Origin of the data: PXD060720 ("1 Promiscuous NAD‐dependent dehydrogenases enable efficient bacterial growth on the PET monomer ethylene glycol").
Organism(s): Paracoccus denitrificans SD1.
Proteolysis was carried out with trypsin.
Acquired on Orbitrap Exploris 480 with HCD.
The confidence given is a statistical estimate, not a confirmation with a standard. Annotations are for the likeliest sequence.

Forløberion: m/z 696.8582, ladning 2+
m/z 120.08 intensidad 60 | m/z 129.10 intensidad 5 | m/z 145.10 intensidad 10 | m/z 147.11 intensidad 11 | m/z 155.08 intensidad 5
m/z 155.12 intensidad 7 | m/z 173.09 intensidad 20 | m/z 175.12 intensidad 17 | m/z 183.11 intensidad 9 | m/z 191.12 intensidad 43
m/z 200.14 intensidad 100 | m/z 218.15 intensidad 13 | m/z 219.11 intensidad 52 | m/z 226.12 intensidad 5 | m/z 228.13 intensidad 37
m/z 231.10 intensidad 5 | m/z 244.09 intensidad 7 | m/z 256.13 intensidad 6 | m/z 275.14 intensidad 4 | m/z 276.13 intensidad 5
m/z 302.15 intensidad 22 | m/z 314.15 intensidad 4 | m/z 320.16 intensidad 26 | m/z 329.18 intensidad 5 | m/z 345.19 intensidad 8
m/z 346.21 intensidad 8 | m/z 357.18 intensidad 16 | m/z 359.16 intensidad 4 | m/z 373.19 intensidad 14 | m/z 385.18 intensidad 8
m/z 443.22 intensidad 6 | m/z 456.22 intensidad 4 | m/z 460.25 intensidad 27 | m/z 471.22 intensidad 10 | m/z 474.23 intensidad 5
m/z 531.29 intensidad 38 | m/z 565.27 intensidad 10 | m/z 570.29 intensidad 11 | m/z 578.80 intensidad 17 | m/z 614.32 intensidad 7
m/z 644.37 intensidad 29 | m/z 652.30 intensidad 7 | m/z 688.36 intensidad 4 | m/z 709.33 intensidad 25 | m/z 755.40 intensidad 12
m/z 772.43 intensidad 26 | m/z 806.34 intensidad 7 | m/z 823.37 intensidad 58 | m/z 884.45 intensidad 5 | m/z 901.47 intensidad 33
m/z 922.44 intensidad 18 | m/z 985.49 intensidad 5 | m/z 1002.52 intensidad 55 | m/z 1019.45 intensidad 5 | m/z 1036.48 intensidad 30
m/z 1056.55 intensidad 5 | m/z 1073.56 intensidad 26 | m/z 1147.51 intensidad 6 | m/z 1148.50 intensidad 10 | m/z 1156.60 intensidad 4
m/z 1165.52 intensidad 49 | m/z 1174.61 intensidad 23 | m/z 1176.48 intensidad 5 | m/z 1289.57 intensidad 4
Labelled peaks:
- F immonium, 120.08
- y1-H2O, 129.10
- int AT-CO, 145.10
- y1, 147.11
- int AT-H2O, 155.08
- int AT, 173.09
- a2, 191.12
- y2-H2O, 200.14
- y2, 218.15
- b2, 219.11
- int TE, 231.10
- b3-H2O, 302.15
- int ANQ, 314.15
- b3, 320.16
- y3-NH3, 329.18
- y3, 346.21
- int TEQ, 359.16
- b4-H2O, 373.19
- y4-NH3, 443.22
- y4, 460.25
- b5-H2O, 474.23
- y5, 531.29
- y11-H2O 2+, 578.80
- y12-H2O 2+, 614.32
- y6, 644.37
- y7-NH3, 755.40
- y7, 772.43
- y8-NH3, 884.45
- y8, 901.47
- y9-NH3, 985.49
- y9, 1002.52
- y10, 1073.56
- y11-H2O, 1156.60
- y11, 1174.61
Potential peptides:
1. FATATEQLANQAK, 99%
PTMs: none
Formula: C60H97N17O21
Calculated mass: 1391.7045 Da
Precursor error: -1.9 ppm
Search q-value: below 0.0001
Protein match: Polyamine ABC trasnporter, periplasmic polyamine-binding protein (Pden_2151, A1B3Z9)
Order not fixed by the main ion series: F1-A2
Probable second peptide in the scan: NIENVNGSGFADR, charge 2, m/z 696.83; its peaks: y1 175.12, b2 228.13, b3 357.18, b4 471.22, y5 565.27, b5 570.29, y6 652.30, y7 709.33, y8 823.37, y9 922.44, y10 1036.48, y11 1165.52